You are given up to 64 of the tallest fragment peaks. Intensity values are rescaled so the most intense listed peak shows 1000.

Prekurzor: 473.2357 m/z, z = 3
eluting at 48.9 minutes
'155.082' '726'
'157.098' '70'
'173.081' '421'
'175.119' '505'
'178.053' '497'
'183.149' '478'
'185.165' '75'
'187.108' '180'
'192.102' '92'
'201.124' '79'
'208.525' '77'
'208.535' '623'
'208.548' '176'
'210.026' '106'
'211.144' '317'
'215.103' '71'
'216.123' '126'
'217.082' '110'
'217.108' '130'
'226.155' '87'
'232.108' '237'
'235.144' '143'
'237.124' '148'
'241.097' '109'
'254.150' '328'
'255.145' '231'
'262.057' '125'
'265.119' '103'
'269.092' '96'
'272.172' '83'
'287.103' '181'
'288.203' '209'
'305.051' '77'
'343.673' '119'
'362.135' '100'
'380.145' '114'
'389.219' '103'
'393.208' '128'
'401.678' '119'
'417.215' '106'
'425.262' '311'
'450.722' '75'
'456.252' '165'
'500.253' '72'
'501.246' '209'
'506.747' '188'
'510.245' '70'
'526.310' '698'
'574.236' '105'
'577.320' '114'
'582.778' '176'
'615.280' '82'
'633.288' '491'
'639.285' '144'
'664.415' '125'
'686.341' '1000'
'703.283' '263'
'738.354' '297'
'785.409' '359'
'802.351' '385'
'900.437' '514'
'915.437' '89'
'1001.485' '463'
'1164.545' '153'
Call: PGVYTDVC[Carbamidomethyl]THIR
ID confidence: firm
Calculated mass: 1416.6820 Da
Explained intensity: 56%
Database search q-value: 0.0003
Neutral mass: 1416.685 Da
Assignments:
'155.082' '726' b2
'157.098' '70' int GV
'173.081' '421' n/a
'175.119' '505' y1
'178.053' '497' n/a
'183.149' '478' n/a
'185.165' '75' n/a
'187.108' '180' int DV-28
'192.102' '92' n/a
'201.124' '79' n/a
'208.525' '77' n/a
'208.535' '623' n/a
'208.548' '176' n/a
'210.026' '106' n/a
'211.144' '317' n/a
'215.103' '71' int DV
'216.123' '126' n/a
'217.082' '110' int TD
'217.108' '130' n/a
'226.155' '87' a3
'232.108' '237' n/a
'235.144' '143' n/a
'237.124' '148' int YT-28
'241.097' '109' n/a
'254.150' '328' b3
'255.145' '231' y4-17^2
'262.057' '125' n/a
'265.119' '103' int YT
'269.092' '96' n/a
'272.172' '83' n/a
'287.103' '181' n/a
'288.203' '209' y2
'305.051' '77' n/a
'343.673' '119' y5^2
'362.135' '100' int YTD-18
'380.145' '114' int YTD
'389.219' '103' a4
'393.208' '128' y6^2
'401.678' '119' n/a
'417.215' '106' b4
'425.262' '311' y3
'450.722' '75' y7^2
'456.252' '165' n/a
'500.253' '72' b5-18
'501.246' '209' y8^2
'506.747' '188' n/a
'510.245' '70' n/a
'526.310' '698' y4
'574.236' '105' n/a
'577.320' '114' n/a
'582.778' '176' y9^2
'615.280' '82' b6-18
'633.288' '491' b6
'639.285' '144' n/a
'664.415' '125' n/a
'686.341' '1000' y5
'703.283' '263' n/a
'738.354' '297' n/a
'785.409' '359' y6
'802.351' '385' n/a
'900.437' '514' y7
'915.437' '89' n/a
'1001.485' '463' y8
'1164.545' '153' y9

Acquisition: The sample was sourced from Mus musculus. Experimental condition: material: cerebrospinal fluid. Proteins were digested with trypsin. Instrument: Q Exactive HF (fragmentation by HCD).